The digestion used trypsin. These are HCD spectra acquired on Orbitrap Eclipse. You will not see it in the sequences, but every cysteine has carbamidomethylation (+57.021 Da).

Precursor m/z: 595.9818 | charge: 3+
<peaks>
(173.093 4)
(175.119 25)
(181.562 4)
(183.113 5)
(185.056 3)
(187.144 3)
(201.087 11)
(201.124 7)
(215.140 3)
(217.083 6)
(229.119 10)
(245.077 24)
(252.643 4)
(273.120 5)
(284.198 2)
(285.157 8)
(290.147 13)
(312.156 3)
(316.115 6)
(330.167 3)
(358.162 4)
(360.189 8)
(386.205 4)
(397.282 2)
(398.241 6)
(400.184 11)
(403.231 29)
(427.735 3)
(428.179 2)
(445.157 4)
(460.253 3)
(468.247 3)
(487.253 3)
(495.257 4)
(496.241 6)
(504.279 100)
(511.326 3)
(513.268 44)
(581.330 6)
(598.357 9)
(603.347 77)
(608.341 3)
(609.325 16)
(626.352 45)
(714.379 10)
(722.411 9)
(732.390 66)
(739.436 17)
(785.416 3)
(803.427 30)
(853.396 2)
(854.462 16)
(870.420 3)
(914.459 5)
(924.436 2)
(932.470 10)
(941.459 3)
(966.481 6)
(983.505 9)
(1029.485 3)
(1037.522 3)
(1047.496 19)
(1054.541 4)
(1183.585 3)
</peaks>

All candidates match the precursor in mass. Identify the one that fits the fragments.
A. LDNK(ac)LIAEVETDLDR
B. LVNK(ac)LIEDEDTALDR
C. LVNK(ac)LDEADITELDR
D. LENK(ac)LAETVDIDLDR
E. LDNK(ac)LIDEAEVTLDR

E fits best. Tally of matched b and y ions: 8 for A, 3 for B, 6 for C, 3 for D and 19 for E.

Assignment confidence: very likely, 95%
Labelled peaks: y1 = 175.119; y2 = 290.147; y3 = 403.231; y4 = 504.279; y4++ = 252.643; y5 = 603.347; y6 = 732.390; y7 = 803.427; y8 = 932.470; y9 = 1047.496; b2 = 229.119; b4 = 513.268; b5 = 626.352; b6 = 739.436; b7 = 854.462; b7++ = 427.735; b8 = 983.505; b9 = 1054.541; b10 = 1183.585; y2-NH3 = 273.120; y3-NH3 = 386.205; y4-NH3 = 487.253; y6-H2O = 714.379; y7-H2O = 785.416; y8-H2O = 914.459; y9-H2O = 1029.485; b4-H2O = 495.257; b4-NH3 = 496.241; b5-H2O = 608.341; b5-NH3 = 609.325; b6-NH3 = 722.411; b8-NH3 = 966.481; b9-NH3 = 1037.522; a2 = 201.124; a5 = 598.357; internal EA-CO = 173.093; internal TL-CO = 187.144; internal EA = 201.087; internal TL = 215.140; internal DE-CO = 217.083; internal DE = 245.077; internal K(ac)L = 284.198; internal NK(ac) = 285.157; internal EVT-H2O = 312.156; internal DEA = 316.115; internal EVT = 330.167; internal IDE = 358.162; internal K(ac)LI = 397.282; internal NK(ac)L = 398.241; internal DNK(ac) = 400.184; internal DEAE = 445.157; internal NK(ac)LI = 511.326